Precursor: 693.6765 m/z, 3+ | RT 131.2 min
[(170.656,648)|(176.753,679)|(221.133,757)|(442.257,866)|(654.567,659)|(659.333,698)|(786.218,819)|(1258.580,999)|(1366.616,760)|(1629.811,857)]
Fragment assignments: 1258.580 (y10) | 1629.811 (y13) | 659.333 (b11++)
Best match: ALQHRSQYFEGVLTC[+57.0215]NR, 60%
Neutral mass: 2078.008 Da

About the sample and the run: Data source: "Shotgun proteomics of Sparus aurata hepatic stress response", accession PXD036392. Biological source: Sparus aurata. The sample: material: liver; trial: net handling; time: 45 days. Digestion: trypsin. The mass spectrometer was Q Exactive.